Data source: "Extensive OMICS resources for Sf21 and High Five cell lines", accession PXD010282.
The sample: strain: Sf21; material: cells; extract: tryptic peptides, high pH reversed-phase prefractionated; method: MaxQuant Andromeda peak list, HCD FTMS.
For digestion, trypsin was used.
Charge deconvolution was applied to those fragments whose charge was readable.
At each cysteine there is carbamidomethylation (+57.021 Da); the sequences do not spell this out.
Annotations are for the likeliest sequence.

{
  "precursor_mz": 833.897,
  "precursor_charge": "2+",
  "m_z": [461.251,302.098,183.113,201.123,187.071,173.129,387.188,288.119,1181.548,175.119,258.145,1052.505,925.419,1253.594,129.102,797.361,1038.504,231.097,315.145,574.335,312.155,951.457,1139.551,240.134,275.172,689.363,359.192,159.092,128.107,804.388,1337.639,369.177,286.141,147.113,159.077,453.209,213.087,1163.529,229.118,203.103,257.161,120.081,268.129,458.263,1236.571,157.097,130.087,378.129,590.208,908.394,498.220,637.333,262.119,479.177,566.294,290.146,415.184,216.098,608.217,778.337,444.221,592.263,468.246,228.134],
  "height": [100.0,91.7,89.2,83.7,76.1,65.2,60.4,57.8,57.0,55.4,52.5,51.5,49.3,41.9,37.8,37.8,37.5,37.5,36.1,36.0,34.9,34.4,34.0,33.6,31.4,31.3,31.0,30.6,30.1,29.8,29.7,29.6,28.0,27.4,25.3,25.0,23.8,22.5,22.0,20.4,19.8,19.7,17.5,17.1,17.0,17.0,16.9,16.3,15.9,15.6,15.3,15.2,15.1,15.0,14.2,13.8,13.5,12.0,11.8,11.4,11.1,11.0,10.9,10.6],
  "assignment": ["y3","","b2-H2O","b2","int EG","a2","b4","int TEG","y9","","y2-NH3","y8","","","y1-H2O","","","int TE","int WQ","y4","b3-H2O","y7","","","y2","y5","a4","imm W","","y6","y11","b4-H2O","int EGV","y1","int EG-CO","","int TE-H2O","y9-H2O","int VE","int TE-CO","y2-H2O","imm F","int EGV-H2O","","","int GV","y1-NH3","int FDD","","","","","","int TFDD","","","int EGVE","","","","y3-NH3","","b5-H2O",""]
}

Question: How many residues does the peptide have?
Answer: 14 residues in total.

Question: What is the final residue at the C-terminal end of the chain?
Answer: Lysine, written K.

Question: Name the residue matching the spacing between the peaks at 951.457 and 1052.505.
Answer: Measured gap 101.048 versus residue mass 101.048: a match to threonine (T).

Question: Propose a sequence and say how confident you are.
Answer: VTEGVETFDDIWQK
Confidence: 90%

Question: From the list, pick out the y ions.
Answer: y1, y2, y3, y4, y5, y6, y7, y8, y9 and y11.

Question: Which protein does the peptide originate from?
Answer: CCR4-NOT transcription complex subunit 3 (LOC118268850, A0A9R0F0C1, Spodoptera frugiperda), residues 18 to 31 (other genes whose proteins hold it: 2).

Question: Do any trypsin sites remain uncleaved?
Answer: Missed sites: 0.

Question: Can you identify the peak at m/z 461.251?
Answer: Ion y3 is the peak at m/z 461.251: the last 3 residues (WQK), charge 1+.